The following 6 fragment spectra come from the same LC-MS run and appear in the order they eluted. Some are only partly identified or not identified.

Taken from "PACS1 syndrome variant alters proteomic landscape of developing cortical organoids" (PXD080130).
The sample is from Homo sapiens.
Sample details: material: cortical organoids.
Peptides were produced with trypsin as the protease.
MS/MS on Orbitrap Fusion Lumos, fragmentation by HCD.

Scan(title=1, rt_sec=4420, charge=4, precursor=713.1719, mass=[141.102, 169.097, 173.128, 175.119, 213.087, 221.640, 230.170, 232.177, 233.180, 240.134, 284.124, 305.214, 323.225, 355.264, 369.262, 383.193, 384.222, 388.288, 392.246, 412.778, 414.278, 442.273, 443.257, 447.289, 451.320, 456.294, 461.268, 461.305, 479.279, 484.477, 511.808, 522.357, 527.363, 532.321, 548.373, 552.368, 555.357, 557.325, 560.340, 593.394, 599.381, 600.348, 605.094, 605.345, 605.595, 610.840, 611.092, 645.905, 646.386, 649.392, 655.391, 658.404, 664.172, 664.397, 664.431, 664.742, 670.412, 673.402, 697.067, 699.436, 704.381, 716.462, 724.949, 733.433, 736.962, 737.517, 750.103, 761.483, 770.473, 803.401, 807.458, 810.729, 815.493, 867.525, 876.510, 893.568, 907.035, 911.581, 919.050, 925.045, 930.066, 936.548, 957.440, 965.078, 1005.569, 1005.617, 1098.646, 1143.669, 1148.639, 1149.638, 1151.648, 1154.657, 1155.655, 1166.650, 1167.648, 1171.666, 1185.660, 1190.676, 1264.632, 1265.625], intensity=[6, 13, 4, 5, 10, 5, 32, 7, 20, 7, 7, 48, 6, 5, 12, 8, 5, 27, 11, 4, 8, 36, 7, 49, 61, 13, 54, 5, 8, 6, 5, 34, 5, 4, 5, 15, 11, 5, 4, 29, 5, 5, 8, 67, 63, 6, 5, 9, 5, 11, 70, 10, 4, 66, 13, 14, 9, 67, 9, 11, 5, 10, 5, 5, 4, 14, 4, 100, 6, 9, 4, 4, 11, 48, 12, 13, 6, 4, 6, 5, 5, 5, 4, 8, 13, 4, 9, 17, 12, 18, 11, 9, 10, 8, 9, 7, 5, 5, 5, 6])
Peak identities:
761.483 → y5
451.320 → y1
447.289 → b3-H3PO4 2+
305.214 → cleaved tag
522.357 → y2
593.394 → y3
1143.669 → y9
737.517 → b1
893.568 → b3-H3PO4
664.431 → y4
369.262 → b1 2+
876.510 → y6
1155.655 → b14-H2O 2+
716.462 → internal-PSVK(tmtpro)
697.067 → b11 3+
383.193 → internal-PAVD
284.124 → internal-DPA
240.134 → internal-PAA
930.066 → y13 2+
412.778 → b2 2+
Best candidate: (tmtpro)-K(tmtpro)SS(ph)PSVK(tmtpro)PAVDPAAAK(tmtpro)
Match confidence: fair, 65%
Not ruled out: (tmtpro)-K(tmtpro)SSPS(ph)VK(tmtpro)PAVDPAAAK(tmtpro) [speculative, 30%]
These differ only in where the modification sits.
Source protein: Anamorsin (CIAPIN1, Q6FI81)
Species: Homo sapiens
Measured neutral mass: 2848.658 Da

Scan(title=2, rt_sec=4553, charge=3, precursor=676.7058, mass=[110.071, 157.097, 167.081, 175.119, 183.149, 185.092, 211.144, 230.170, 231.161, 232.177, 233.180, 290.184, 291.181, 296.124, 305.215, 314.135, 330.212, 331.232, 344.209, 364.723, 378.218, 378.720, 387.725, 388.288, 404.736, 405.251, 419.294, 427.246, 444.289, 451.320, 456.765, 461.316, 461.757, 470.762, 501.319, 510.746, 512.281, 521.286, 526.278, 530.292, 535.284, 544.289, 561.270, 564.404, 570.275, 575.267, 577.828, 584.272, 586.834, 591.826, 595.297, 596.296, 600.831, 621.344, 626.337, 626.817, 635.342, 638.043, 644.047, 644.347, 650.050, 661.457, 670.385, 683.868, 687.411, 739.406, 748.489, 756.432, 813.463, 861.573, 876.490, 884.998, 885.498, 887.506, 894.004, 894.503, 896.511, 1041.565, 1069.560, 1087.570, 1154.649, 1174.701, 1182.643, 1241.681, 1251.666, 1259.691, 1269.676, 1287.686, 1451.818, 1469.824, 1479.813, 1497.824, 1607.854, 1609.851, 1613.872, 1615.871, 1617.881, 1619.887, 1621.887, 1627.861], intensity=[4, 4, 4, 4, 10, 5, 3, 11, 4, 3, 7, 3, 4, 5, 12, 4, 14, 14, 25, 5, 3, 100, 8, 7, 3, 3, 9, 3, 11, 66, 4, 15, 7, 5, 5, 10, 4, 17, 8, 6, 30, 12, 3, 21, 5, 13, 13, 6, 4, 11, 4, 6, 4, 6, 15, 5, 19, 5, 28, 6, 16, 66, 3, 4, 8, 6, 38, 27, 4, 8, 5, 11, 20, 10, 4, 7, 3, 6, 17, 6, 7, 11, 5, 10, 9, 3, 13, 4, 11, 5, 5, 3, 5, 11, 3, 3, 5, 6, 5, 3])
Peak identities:
378.720 → b4-H3PO4 2+
451.320 → y1
661.457 → y3
748.489 → y4
535.284 → b7-H3PO4 2+
644.047 → p-H3PO4 3+
756.432 → b4-H3PO4
344.209 → b3 2+
564.404 → y2
635.342 → b9-H3PO4 2+
1069.560 → b7-H3PO4
461.316 → b1
331.232 → y3 2+
1269.676 → b9-H3PO4
575.267 → b7-H2O 2+
305.215 → cleaved tag
1174.701 → y8
591.826 → b8-H3PO4 2+
510.746 → b6-H2O 2+
183.149 → internal-PI-CO
861.573 → y5
687.411 → b3
584.272 → b7 2+
296.124 → internal-PSE-H2O
1182.643 → b8-H3PO4
185.092 → internal-PS
470.762 → b6-H3PO4 2+
1469.824 → y11-H3PO4
1479.813 → b11-H3PO4
157.097 → internal-PS-CO
314.135 → internal-PSE
683.868 → b10-H3PO4 2+
167.081 → internal-PS-H2O
231.161 → b1 2+
427.246 → b5-H3PO4 2+
670.385 → b3-NH3
211.144 → internal-PI
Best candidate: (tmtpro)-RPES(ph)PSEISPIK(tmtpro)
Match confidence: firm, 99%
Theoretical neutral mass: 2027.0950 Da
Mass error: +0.3 ppm
Source protein: Wings apart-like protein homolog (WAPL, Q7Z5K2)
Species: Homo sapiens
Measured neutral mass: 2027.096 Da
Stretches of unproven order: P2-E3, P5-E7

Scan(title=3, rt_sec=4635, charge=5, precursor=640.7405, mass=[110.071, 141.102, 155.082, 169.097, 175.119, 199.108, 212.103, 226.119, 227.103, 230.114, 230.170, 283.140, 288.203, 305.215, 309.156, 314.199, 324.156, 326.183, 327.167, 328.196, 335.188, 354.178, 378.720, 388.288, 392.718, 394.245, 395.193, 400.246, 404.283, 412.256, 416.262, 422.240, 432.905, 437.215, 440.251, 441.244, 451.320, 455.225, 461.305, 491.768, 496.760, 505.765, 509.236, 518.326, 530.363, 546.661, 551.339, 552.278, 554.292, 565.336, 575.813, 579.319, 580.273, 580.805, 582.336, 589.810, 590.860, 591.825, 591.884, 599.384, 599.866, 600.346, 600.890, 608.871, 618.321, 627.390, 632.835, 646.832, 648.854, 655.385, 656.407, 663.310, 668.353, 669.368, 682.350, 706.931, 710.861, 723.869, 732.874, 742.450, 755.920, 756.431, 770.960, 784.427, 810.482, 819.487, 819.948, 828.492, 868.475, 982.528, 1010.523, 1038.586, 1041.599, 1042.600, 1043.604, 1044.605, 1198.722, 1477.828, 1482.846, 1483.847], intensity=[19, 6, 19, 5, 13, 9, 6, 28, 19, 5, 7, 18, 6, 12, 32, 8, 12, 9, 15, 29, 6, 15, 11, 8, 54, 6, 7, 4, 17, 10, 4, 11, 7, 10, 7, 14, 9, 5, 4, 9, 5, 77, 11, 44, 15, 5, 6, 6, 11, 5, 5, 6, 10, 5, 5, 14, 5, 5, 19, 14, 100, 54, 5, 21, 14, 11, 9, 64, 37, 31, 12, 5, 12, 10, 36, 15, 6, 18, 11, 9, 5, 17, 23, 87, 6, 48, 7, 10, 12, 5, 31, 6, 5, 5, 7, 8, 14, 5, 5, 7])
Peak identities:
599.866 → y8-H3PO4 2+
784.427 → b4
505.765 → b6 2+
646.832 → b10 2+
392.718 → b4 2+
600.346 → y5
819.487 → y13-H3PO4 2+
518.326 → b2
648.854 → y8 2+
682.350 → b11 2+
655.385 → b3
1010.523 → b6
328.196 → b3 2+
226.119 → internal-PAG
770.960 → y12-H3PO4 2+
110.071 → imm(H)
227.103 → internal-EP
155.082 → internal-PG
283.140 → internal-PAGG
723.869 → b12-H2O 2+
404.283 → b1
756.431 → a4
530.363 → internal-PK(tmtpro)
327.167 → internal-GATP
706.931 → y10-H3PO4 2+
354.178 → internal-PAGGA
441.244 → b5 2+
618.321 → b9 2+
589.810 → b8 2+
1198.722 → y8-H3PO4
175.119 → y1
324.156 → internal-PEP
868.475 → y13 2+
305.215 → cleaved tag
656.407 → y9-H3PO4 2+
554.292 → b7 2+
509.236 → internal-PEPAGG
627.390 → a3
732.874 → b12 2+
669.368 → y6-H3PO4
199.108 → internal-TP
742.450 → y11-H3PO4 2+
819.948 → y12 2+
432.905 → y8 3+
395.193 → internal-PEPA
440.251 → internal-PGATL
335.188 → y6-H3PO4 2+
288.203 → y2
579.319 → y13 3+
212.103 → internal-GAT-H2O
551.339 → y7-H3PO4 2+
141.102 → internal-PA-CO
580.805 → b8-H2O 2+
496.760 → b6-H2O 2+
169.097 → internal-PA
230.114 → internal-GAT
982.528 → a6
455.225 → internal-PAGGAT
582.336 → y5-H2O
755.920 → y10 2+
416.262 → y3
Best candidate: (tmtpro)-VNHEPEPAGGATPGATLPK(tmtpro)S(ph)PSQLR
Match confidence: firm, 98%
Theoretical neutral mass: 3198.6684 Da
Mass error: -0.7 ppm
Source protein: Myc box-dependent-interacting protein 1 (BIN1, O00499)
Species: Homo sapiens
Measured neutral mass: 3198.666 Da
Stretches of unproven order: G14-A15, T16-L17, P18-S20, P21-S22

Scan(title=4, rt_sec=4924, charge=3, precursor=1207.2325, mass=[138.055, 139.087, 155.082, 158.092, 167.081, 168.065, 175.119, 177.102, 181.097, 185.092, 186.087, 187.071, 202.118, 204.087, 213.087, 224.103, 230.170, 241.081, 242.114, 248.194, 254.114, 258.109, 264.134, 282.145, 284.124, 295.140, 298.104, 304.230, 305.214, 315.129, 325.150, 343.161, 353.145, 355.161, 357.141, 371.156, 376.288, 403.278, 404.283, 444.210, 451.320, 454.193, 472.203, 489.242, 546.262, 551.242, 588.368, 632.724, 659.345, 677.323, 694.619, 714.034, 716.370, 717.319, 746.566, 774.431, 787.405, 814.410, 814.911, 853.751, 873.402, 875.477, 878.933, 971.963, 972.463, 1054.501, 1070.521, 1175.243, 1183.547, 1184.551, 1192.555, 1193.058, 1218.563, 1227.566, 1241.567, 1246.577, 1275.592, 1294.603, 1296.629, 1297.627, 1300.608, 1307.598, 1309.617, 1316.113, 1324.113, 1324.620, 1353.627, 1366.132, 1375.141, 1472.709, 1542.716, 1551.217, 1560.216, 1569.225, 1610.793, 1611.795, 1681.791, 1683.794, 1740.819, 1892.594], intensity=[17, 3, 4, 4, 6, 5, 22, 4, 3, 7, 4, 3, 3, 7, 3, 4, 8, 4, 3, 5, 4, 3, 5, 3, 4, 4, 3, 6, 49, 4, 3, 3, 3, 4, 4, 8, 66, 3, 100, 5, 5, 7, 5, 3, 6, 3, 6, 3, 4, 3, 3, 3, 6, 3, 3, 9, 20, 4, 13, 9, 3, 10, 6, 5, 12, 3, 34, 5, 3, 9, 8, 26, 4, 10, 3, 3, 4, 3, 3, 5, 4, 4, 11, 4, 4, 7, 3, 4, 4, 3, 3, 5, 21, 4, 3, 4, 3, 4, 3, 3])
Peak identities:
404.283 → b1
376.288 → a1
305.214 → cleaved tag
1070.521 → y11
175.119 → y1
787.405 → y8
875.477 → b6
774.431 → b5
1192.555 → y24 2+
371.156 → internal-PSGE
1324.620 → b23 2+ isotope
185.092 → internal-PS
716.370 → y7
878.933 → y18 2+
546.262 → y5
167.081 → internal-PS-H2O
588.368 → b3
472.203 → internal-PSGET
1297.627 → y13-NH3 isotope
971.963 → y20 2+
186.087 → internal-GQ
284.124 → internal-PGE
659.345 → y6
1275.592 → b22 2+
224.103 → internal-PSG-H2O
814.410 → y17 2+
355.161 → internal-PGEA
155.082 → internal-PG
1218.563 → b9-H2O
158.092 → y1-NH3
1611.795 → y17-NH3 isotope
1324.113 → b23 2+
315.129 → internal-QEG
489.242 → y4
1296.629 → y13-NH3
187.071 → internal-GE
258.109 → internal-QE
1610.793 → y17-NH3
1183.547 → y24-H2O 2+
242.114 → internal-PSG
Best candidate: (tmtpro)-VPSGETPPS(ph)PSQEGEEGSGLSRPGEAGLGGQER
Match confidence: good, 90%
Theoretical neutral mass: 3618.6760 Da
Mass error: -0.1 ppm
Source protein: Zinc finger protein 219 (ZNF219, Q9P2Y4)
Species: Homo sapiens
Measured neutral mass: 3618.676 Da
Stretches of unproven order: P2-S3, G4-E5, P7-S9, P10-E13, G14-E15, G17-R22, G24-E25, G30-E32

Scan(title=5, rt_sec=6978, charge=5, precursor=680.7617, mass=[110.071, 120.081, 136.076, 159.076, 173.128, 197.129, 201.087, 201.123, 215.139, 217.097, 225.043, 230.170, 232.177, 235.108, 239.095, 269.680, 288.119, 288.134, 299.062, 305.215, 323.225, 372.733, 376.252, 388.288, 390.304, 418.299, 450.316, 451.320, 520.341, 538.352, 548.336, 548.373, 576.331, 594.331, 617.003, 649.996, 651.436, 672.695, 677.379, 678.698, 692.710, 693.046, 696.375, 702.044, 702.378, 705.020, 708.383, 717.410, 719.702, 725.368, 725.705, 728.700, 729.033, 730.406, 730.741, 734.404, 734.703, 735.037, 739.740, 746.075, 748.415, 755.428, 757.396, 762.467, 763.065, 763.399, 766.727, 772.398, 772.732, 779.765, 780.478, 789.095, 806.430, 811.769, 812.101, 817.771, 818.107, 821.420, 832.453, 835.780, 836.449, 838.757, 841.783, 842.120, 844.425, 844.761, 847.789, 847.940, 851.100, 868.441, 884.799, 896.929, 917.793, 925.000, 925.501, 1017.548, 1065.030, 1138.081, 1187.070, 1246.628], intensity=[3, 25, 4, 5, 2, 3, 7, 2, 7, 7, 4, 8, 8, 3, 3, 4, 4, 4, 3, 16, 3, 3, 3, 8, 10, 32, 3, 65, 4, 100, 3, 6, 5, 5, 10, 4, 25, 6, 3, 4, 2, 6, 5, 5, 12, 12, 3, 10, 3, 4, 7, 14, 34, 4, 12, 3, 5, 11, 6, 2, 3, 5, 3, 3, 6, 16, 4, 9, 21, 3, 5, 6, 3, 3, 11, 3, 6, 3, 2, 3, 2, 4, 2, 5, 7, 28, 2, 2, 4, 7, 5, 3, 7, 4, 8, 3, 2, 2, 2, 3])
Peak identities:
538.352 → y2
451.320 → y1
418.299 → b1
651.436 → y3
120.081 → imm(F)
772.732 → b15 3+ isotope
305.215 → cleaved tag
735.037 → b14 3+ isotope
717.410 → b4
390.304 → a1
772.398 → b15 3+
780.478 → y4
734.703 → b14 3+
269.680 → y2 2+
520.341 → y2-H2O
288.119 → internal-SAE
925.000 → b11-H3PO4 2+
821.420 → b16 3+
677.379 → internal-K(tmtpro)ED
762.467 → y4-H2O
Best candidate: (tmtpro)-LPSDTEK(tmtpro)EDRS(ph)PSAIFSAELSK(tmtpro)
Match confidence: fair, 70%
Not ruled out: (tmtpro)-LPSDT(ph)EK(tmtpro)EDRSPSAIFSAELSK(tmtpro) [speculative, 10%]; something unlisted [speculative, 20%]
These differ only in where the modification sits.
Measured neutral mass: 3398.772 Da

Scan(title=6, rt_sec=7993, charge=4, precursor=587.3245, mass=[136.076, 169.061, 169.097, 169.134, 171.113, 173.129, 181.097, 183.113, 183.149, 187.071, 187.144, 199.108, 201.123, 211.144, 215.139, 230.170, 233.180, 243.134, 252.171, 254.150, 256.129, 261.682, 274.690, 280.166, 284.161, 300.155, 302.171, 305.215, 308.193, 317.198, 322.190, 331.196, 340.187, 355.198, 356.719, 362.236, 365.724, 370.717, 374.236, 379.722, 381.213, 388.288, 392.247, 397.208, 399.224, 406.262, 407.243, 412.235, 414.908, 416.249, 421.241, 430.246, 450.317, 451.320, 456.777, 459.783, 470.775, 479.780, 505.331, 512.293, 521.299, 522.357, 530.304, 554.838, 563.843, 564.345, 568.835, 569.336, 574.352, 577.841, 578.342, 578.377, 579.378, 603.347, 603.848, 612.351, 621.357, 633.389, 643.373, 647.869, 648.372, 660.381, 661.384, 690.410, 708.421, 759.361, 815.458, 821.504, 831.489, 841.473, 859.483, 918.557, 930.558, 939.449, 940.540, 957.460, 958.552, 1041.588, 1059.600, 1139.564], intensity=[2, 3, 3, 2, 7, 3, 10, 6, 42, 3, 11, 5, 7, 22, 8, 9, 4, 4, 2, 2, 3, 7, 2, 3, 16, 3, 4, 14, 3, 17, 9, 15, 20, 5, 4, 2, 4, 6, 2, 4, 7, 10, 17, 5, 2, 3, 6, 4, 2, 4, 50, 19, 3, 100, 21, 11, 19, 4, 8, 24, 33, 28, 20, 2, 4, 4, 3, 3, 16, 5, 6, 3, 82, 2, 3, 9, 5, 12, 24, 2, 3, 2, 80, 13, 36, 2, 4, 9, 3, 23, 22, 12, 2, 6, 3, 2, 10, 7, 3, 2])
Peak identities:
451.320 → y1
579.378 → y3
661.384 → b4-H3PO4
183.149 → internal-PL-CO
708.421 → y4
522.357 → y2
211.144 → internal-PL
859.483 → b6-H3PO4
340.187 → internal-PLE
530.304 → y8-NH3 2+
392.247 → b1
574.352 → b3-H3PO4
284.161 → internal-TVT-H2O
305.215 → cleaved tag
690.410 → y4-H2O
918.557 → y6
459.783 → y6 2+
187.144 → internal-TL-CO
958.552 → b7-H3PO4
181.097 → internal-PT-H2O
821.504 → y5
505.331 → b2
215.139 → internal-TL
261.682 → y2 2+
201.123 → internal-TV
171.113 → internal-PT-CO
183.113 → internal-TV-H2O
939.449 → b6-H2O
397.208 → internal-PLEG
199.108 → internal-PT
243.134 → internal-LE
302.171 → internal-TVT
169.097 → internal-AP
169.061 → internal-EG-H2O
1059.600 → b8-H3PO4
173.129 → internal-TV-CO
256.129 → internal-SAP
187.071 → internal-EG
300.155 → internal-LEG
759.361 → b4
399.224 → internal-PTVT
957.460 → b6
1139.564 → b8-H2O
Best candidate: (tmtpro)-SLS(ph)SPTVTLSAPLEGAK(tmtpro)
Match confidence: fair, 70%
Not ruled out: (tmtpro)-SLSS(ph)PTVTLSAPLEGAK(tmtpro) [speculative, 30%]
These differ only in where the modification sits.
Source protein: E3 ubiquitin-protein ligase NEDD4-like (NEDD4L, Q96PU5)
Species: Homo sapiens
Measured neutral mass: 2345.269 Da